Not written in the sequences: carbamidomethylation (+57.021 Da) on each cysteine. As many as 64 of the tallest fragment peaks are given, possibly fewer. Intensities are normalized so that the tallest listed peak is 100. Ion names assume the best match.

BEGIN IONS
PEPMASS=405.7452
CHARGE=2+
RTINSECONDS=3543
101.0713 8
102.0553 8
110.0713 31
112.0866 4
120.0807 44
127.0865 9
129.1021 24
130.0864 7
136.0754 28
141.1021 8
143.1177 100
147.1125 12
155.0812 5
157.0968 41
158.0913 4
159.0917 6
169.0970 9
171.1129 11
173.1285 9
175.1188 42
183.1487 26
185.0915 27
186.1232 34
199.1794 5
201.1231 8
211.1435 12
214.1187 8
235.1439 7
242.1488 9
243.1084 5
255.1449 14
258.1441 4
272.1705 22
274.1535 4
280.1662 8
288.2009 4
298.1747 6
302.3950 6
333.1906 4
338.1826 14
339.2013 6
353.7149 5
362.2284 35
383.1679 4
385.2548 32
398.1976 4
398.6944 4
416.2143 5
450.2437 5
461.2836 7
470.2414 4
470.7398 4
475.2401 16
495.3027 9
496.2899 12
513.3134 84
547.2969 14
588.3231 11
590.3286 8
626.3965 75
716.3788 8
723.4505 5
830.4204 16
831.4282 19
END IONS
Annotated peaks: y1 +R 175.1188; y2 +P 272.1705; y3 +L 385.2548; y4 +Q 513.3134; y5 +L 626.3965; y6 +P 723.4505; y6^2 362.2284; b2 +SP 185.0915; b3 +L 298.1747; y1-NH3 158.0913; y2-NH3 255.1449; y4-H2O 495.3027; y4-NH3 496.2899; y6-NH3^2 353.7149; b3-H2O 280.1662; a2 157.0968; int PL-CO 183.1487; int PL 211.1435; int LQ 242.1488; int PLQ 339.2013; Imm-Q 101.0713; Imm-R-NH3 112.0866
Call: SPLQLPR
How sure: near certain, 99%
Also possible: none
Molecular formula: C36H63N11O10
Calculated monoisotopic mass: 809.4759 Da
Neutral mass: 809.476 Da
Residues the ladder does not order: none

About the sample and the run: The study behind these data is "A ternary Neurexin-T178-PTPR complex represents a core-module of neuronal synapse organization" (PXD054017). Organisms in this study: Mus musculus and Rattus norvegicus. The sample: material: brain membrane fraction; treatment: none (input membranes); method: Q Exactive HF-X, HCD top25. enzyme=trypsin. Fragmentation | HCD.